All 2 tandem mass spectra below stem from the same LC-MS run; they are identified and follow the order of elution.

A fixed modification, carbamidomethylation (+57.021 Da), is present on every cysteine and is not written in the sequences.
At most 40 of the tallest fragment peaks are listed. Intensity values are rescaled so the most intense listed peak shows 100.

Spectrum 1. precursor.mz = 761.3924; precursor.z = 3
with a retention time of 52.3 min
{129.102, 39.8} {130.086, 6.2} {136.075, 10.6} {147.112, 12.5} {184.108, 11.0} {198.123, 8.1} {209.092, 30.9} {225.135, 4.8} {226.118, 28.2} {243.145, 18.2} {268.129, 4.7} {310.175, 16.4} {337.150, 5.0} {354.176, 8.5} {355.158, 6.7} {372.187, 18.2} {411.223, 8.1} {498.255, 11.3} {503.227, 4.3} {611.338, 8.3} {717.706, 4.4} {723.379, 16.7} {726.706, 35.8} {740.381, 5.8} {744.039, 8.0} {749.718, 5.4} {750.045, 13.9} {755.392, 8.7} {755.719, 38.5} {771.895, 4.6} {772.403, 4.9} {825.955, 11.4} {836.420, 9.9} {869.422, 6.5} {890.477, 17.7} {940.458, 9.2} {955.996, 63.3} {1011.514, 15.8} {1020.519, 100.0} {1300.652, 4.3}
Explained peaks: {"147.112": "y1 +K", "310.175": "y2 +Y", "411.223": "y3 +T", "498.255": "y4 +S", "611.338": "y5 +L", "740.381": "y6 +E", "869.422": "y7 +E", "940.458": "y8 +A", "825.955": "y14^2+", "890.477": "y15^2+ +E", "955.996": "y16^2+ +M", "1020.519": "y17^2+ +E", "723.379": "y18^3+ +K", "243.145": "b2 +NK", "372.187": "b3 +E", "503.227": "b4 +M", "771.895": "b13^2+", "836.420": "b14^2+ +E", "129.102": "y1-H2O", "130.086": "y1-NH3", "225.135": "b2-H2O", "226.118": "b2-NH3", "354.176": "b3-H2O", "355.158": "b3-NH3", "755.392": "precursor-H2O^3+", "755.719": "precursor-NH3^3+", "136.075": "Imm-Y", "772.403": "b13^2+ M+1"}
First choice: NKEMEQLRLSLAEELSTYK
Probability: 99%
Calculated monoisotopic mass: 2281.1624 Da
Matched intensity: 77%
Bond coverage: 13 of 18
Protein: Syncoilin (SYNC, Q9H7C4)

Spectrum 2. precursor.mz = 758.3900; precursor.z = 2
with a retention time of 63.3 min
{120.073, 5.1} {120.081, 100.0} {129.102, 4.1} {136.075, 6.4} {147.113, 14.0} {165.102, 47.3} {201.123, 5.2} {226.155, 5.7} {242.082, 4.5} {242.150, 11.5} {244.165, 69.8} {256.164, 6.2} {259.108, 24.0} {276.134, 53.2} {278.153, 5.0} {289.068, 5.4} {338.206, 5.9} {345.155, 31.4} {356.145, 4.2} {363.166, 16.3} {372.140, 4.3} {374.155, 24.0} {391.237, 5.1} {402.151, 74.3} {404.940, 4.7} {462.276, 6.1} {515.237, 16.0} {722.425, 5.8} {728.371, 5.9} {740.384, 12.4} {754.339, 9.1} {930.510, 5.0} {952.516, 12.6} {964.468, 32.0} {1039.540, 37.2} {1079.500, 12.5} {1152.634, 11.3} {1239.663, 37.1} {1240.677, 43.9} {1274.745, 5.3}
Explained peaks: {"147.113": "y1 +K", "278.153": "y2 +M", "391.237": "y3 +L", "462.276": "y4 +A", "722.425": "y6 +FL", "952.516": "y8 +TE", "1039.540": "y9 +S", "1152.634": "y10 +I", "1239.663": "y11 +S", "276.134": "b2 +FQ", "363.166": "b3 +S", "129.102": "y1-H2O", "259.108": "b2-NH3", "345.155": "b3-H2O", "201.123": "internal SI", "120.081": "Imm-F", "1240.677": "y11 M+1"}
First choice: FQSISTEFLALMK via the M+1 peak
Probability: 90%
Calculated monoisotopic mass: 1513.7851 Da
Matched intensity: 52%
Bond coverage: 9 of 12
Protein: Cytoplasmic dynein 1 heavy chain 1 (DYNC1H1, Q14204)

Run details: The sample under study is from Homo sapiens. Protein digestion was performed with trypsin. The peptide ions were fragmented by HCD.